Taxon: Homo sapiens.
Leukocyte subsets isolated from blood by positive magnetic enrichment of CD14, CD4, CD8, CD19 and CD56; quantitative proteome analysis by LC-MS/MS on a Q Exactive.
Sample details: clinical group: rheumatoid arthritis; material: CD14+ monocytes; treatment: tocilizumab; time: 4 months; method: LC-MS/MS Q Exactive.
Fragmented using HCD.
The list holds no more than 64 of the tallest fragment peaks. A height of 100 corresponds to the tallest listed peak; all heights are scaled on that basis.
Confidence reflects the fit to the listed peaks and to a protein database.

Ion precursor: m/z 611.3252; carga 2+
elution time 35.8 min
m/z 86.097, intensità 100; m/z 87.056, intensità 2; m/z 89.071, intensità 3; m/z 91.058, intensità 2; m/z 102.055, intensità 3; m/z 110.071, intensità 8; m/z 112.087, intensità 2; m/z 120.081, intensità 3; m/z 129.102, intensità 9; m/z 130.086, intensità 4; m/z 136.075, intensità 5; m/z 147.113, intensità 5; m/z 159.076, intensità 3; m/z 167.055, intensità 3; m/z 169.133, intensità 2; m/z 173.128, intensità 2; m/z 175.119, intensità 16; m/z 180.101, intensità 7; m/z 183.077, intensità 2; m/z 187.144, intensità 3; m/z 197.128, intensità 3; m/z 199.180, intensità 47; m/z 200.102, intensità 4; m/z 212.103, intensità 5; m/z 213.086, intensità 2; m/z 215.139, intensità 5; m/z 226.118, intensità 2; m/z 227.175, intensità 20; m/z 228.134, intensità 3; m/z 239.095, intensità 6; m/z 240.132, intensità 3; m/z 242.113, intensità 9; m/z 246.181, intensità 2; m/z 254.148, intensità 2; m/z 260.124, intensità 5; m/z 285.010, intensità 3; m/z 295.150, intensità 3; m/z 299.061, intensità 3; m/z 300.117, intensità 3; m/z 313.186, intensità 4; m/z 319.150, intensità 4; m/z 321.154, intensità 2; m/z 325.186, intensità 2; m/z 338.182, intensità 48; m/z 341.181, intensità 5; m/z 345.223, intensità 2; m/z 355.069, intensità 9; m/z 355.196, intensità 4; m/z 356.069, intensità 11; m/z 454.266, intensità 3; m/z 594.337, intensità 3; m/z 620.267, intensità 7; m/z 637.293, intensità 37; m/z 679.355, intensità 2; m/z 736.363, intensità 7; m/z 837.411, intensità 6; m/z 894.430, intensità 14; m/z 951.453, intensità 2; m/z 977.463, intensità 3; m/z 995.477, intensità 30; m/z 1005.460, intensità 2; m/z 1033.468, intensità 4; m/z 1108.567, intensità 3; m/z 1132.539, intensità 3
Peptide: ILTGTVPSDYR (99%)
PTMs: none
Precursor error: -3.5 ppm
Species: Homo sapiens
Order not fixed by the main ion series: P7-D9
Peak labels:
m/z 86.097, intensità 100 "imm L/I"; m/z 87.056, intensità 2 "none"; m/z 89.071, intensità 3 "none"; m/z 91.058, intensità 2 "none"; m/z 102.055, intensità 3 "none"; m/z 110.071, intensità 8 "none"; m/z 112.087, intensità 2 "imm R-17"; m/z 120.081, intensità 3 "none"; m/z 129.102, intensità 9 "none"; m/z 130.086, intensità 4 "none"; m/z 136.075, intensità 5 "imm Y"; m/z 147.113, intensità 5 "none"; m/z 159.076, intensità 3 "int(TG)"; m/z 167.055, intensità 3 "none"; m/z 169.133, intensità 2 "int(VP-28)"; m/z 173.128, intensità 2 "none"; m/z 175.119, intensità 16 "y1"; m/z 180.101, intensità 7 "none"; m/z 183.077, intensità 2 "none"; m/z 187.144, intensità 3 "int(LT-28)"; m/z 197.128, intensità 3 "int(VP)"; m/z 199.180, intensità 47 "a2"; m/z 200.102, intensità 4 "none"; m/z 212.103, intensità 5 "none"; m/z 213.086, intensità 2 "none"; m/z 215.139, intensità 5 "int(LT)"; m/z 226.118, intensità 2 "none"; m/z 227.175, intensità 20 "b2"; m/z 228.134, intensità 3 "none"; m/z 239.095, intensità 6 "none"; m/z 240.132, intensità 3 "none"; m/z 242.113, intensità 9 "int(TGT-18)"; m/z 246.181, intensità 2 "none"; m/z 254.148, intensità 2 "none"; m/z 260.124, intensità 5 "int(TGT)"; m/z 285.010, intensità 3 "none"; m/z 295.150, intensità 3 "none"; m/z 299.061, intensità 3 "none"; m/z 300.117, intensità 3 "int(PSD)"; m/z 313.186, intensità 4 "none"; m/z 319.150, intensità 4 "y5^2"; m/z 321.154, intensità 2 "y2-17"; m/z 325.186, intensità 2 "none"; m/z 338.182, intensità 48 "y2"; m/z 341.181, intensità 5 "none"; m/z 345.223, intensità 2 "none"; m/z 355.069, intensità 9 "none"; m/z 355.196, intensità 4 "int(GTVP)"; m/z 356.069, intensità 11 "none"; m/z 454.266, intensità 3 "none"; m/z 594.337, intensità 3 "none"; m/z 620.267, intensità 7 "y5-17"; m/z 637.293, intensità 37 "y5"; m/z 679.355, intensità 2 "none"; m/z 736.363, intensità 7 "y6"; m/z 837.411, intensità 6 "y7"; m/z 894.430, intensità 14 "y8"; m/z 951.453, intensità 2 "none"; m/z 977.463, intensità 3 "y9-18"; m/z 995.477, intensità 30 "y9"; m/z 1005.460, intensità 2 "none"; m/z 1033.468, intensità 4 "none"; m/z 1108.567, intensità 3 "y10"; m/z 1132.539, intensità 3 "none"